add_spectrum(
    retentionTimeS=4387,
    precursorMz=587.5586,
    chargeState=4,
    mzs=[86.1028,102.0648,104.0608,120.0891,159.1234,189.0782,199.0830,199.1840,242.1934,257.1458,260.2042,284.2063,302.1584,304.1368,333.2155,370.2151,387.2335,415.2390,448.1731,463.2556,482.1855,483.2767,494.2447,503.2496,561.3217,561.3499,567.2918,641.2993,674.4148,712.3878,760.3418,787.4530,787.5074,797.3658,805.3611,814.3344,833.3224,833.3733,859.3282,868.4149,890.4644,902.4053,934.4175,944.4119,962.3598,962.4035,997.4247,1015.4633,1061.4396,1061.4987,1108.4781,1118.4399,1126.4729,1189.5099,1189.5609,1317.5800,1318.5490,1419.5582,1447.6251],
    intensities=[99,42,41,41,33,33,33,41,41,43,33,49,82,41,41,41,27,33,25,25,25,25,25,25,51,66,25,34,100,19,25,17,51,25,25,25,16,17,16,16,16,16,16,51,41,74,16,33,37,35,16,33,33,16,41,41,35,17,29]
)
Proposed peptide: SSFC(+57.02)ITHEVGAEEILLGMLLK, 99%
Theoretical neutral mass: 2346.1963 Da | Precursor mass error: +3.8 ppm | Explained intensity: 35% | Order taken from the database: S1-C4, I5-H7, G10-A11, G17-L19, L20-K21
Fragment ions:
| m/z | ion |
|---|---|
| 260.2042 | y2 |
| 302.1584 | int LGM |
| 304.1368 | b3-H2O |
| 415.2390 | int LLGM |
| 482.1855 | b4 |
| 561.3499 | y5 |
| 674.4148 | y6 |
| 787.5074 | y7 |
| 805.3611 | a7 |
| 833.3733 | b7 |
| 934.4175 | a8 |
| 944.4119 | b8-H2O |
| 962.4035 | b8 |
| 1061.4987 | b9 |
| 1189.5099 | b11 |
| 1318.5490 | b12 |
| 1447.6251 | b13 |

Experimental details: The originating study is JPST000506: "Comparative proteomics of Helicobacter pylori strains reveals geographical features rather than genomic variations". Sample conditions: organism: Helicobacter pylori. Cleavage enzyme: trypsin.